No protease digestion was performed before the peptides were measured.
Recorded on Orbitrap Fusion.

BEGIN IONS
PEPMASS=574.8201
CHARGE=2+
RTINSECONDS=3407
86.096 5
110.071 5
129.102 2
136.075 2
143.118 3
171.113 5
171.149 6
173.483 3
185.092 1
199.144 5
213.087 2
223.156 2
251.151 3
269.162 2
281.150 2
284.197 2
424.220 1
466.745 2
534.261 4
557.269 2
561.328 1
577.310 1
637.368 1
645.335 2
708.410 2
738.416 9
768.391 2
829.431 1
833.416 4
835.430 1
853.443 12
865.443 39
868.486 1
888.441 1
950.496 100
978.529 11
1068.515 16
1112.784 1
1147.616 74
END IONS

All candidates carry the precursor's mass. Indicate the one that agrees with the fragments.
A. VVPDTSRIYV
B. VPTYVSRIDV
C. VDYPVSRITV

A, i.e. VVPDTSRIYV. Matched b and y ions by option: 7 for A, 0 for B and 0 for C.

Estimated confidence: firm, 99%
Identified fragments: {"imm. L/I": 86.096, "imm. Y": 136.075, "a2": 171.149, "int PD-CO": 185.092, "b2": 199.144, "int PD": 213.087, "y2": 281.150, "y8-H2O^2+": 466.745, "int PDTSR": 557.269, "y5": 637.368, "y6": 738.416, "y7-H2O": 835.430, "y7": 853.443, "b8": 868.486, "y8": 950.496}